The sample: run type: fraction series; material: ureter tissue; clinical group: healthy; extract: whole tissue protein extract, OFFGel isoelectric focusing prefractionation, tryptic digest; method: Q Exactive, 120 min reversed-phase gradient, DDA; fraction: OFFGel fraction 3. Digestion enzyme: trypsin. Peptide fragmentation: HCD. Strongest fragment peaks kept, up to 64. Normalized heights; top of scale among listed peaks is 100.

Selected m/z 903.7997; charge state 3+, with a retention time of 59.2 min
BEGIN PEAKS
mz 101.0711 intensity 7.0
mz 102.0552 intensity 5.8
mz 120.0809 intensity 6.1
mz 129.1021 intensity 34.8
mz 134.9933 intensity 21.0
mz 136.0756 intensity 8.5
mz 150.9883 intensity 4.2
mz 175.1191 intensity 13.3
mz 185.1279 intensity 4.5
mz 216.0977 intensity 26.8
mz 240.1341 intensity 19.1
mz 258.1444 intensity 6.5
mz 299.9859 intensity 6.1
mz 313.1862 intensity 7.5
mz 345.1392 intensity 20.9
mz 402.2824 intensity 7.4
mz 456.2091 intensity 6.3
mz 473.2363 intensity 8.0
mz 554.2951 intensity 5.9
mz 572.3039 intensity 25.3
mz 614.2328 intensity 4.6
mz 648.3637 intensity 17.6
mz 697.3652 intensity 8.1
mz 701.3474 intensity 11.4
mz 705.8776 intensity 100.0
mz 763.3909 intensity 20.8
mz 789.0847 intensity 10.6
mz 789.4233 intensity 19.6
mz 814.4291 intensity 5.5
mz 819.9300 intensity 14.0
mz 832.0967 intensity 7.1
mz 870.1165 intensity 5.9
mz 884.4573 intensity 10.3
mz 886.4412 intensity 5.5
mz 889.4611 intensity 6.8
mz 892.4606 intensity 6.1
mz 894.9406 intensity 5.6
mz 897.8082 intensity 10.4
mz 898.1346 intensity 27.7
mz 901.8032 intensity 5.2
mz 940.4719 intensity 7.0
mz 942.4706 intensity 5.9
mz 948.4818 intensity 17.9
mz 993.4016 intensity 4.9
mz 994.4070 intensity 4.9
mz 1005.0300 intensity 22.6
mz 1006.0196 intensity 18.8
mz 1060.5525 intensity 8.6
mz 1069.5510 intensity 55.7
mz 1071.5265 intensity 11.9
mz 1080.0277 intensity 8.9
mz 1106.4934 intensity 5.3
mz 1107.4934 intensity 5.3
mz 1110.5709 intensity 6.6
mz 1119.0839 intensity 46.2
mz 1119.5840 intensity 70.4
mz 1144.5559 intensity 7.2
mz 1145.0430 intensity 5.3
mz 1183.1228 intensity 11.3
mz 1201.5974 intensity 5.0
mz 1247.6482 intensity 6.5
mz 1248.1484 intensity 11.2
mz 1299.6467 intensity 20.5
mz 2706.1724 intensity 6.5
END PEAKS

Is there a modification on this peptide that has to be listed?
Yes, it is modified: deamidation on N11.

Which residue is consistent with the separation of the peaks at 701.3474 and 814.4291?
The two peaks differ by 113.0817; this matches leucine or isoleucine (L/I), residue mass 113.0841.

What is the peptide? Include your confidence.
TNEKVELQELN[Deamidated]DRFANYIEKVR (99%)

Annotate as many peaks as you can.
[(101.0711, "immonium Q"), (102.0552, "immonium E"), (120.0809, "immonium F"), (136.0756, "immonium Y"), (175.1191, "y1"), (216.0977, "b2"), (240.1341, "int. EK-H2O"), (258.1444, "int. EK"), (345.1392, "b3"), (402.2824, "y3"), (456.2091, "b4-NH3"), (473.2363, "b4"), (554.2951, "b5-H2O"), (572.3039, "b5"), (648.3637, "y10++"), (697.3652, "y11-NH3++"), (701.3474, "b6"), (705.8776, "y11++"), (763.3909, "y12++"), (789.0847, "y19+++"), (789.4233, "y19+++ iso1"), (814.4291, "b7"), (819.9300, "y13++"), (832.0967, "y20+++"), (870.1165, "y21+++"), (884.4573, "y14++"), (894.9406, "b15++"), (897.8082, "precursor-H2O+++"), (898.1346, "precursor-NH3+++"), (948.4818, "y15++"), (1005.0300, "y16++"), (1060.5525, "y17-H2O++"), (1069.5510, "y17++"), (1071.5265, "b9"), (1110.5709, "y18-NH3++"), (1119.0839, "y18++"), (1119.5840, "y18++ iso1"), (1183.1228, "y19++"), (1247.6482, "y20++"), (1248.1484, "y20++ iso1"), (1299.6467, "b11")]